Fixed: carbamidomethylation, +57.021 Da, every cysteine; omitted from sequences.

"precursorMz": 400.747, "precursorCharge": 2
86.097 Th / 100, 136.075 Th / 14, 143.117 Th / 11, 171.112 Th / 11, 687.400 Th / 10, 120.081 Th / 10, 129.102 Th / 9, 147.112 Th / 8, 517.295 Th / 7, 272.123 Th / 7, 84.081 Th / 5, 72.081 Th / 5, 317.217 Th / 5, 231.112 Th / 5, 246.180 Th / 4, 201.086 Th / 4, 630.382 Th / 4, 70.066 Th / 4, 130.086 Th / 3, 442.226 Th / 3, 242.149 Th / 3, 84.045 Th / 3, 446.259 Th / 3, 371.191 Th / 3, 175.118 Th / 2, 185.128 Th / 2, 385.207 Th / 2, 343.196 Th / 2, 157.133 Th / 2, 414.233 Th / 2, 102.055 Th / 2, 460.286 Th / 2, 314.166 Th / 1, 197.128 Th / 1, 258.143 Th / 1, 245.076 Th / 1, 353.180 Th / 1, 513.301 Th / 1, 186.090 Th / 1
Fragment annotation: 147.112 [y1 +K], 246.180 [y2 +V], 317.217 [y3 +A], 446.259 [y4 +E], 517.295 [y5 +A], 630.382 [y6 +L], 687.400 [y7 +G], 171.112 [b2 +LG], 129.102 [y1-H2O], 130.086 [y1-NH3], 143.117 [a2], 157.133 [internal-LA-CO], 185.128 [internal-LA], 201.086 [internal-AE], 242.149 [internal-GLA], 272.123 [internal-AEA], 371.191 [internal-GLAE], 385.207 [internal-LAEA], 72.081 [V immonium], 84.045 [E-H2O immonium], 84.081 [K-NH3 immonium], 86.097 [L/I immonium], 102.055 [E immonium]
Candidate: LGLAEAVK (99%)
Mods: none
Elemental formula: C36H65N9O11
Cleavages seen: 7 of 7
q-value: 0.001
Protein match: Uncharacterized protein (PTTT1_LOCUS39335, A0A8J9X6U3)
Species: Phaeodactylum tricornutum
Observed mass: 799.479 Da
Stretches of unproven order: none

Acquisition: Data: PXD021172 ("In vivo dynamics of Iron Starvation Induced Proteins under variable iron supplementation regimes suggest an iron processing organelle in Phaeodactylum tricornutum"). The specimen is from Phaeodactylum tricornutum. Sample conditions: material: cells. The proteins were cleaved with trypsin. The measurements were made on Q Exactive Plus.